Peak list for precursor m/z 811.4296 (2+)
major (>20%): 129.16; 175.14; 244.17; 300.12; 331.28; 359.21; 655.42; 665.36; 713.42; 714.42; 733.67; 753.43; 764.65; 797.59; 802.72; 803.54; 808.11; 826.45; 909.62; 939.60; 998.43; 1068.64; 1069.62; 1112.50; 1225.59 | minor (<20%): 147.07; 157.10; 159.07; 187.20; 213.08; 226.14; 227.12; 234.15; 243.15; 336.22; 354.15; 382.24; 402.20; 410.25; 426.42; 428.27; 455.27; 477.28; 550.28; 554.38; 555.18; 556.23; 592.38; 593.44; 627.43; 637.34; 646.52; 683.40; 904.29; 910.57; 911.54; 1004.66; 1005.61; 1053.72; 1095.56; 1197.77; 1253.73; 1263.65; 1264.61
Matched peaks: 129.16 a2 | 157.10 b2 | 175.14 y1 | 226.14 a3 | 359.21 y3 | 455.27 b9²⁺ | 554.38 b6 | 627.43 y11²⁺ | 665.36 b7-H2O | 683.40 b7 | 713.42 y6 | 714.42 y6 13C | 733.67 y13²⁺ | 802.72 parent-H2O²⁺ | 826.45 y7 | 909.62 b9 | 910.57 b9 13C | 939.60 y8 | 1068.64 y9 | 1253.73 y11 | 1263.65 b12
Possible sequences:
- VGPDGKELIPQESPR: 0.99
Formula: C70H116N20O24
Precursor mass error: -1.5 ppm
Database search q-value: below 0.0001
Species: Mus musculus
Order not fixed by the main ion series: V1-G2, P3-D4, G5-K6, P10-E12, S13-P14

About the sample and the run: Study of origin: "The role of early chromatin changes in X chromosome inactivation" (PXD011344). The sample is from Mus musculus. Sample conditions: strain: TX1072 female embryonic stem cell line or derived clone; material: embryonic stem cell nuclear extract; extract: anti-FLAG immunoprecipitation, on-bead digest. Digest: trypsin. MS instrument: Orbitrap Fusion | fragmentation: HCD. Low-resolution MS/MS; allow 0.5 m/z on fragment masses.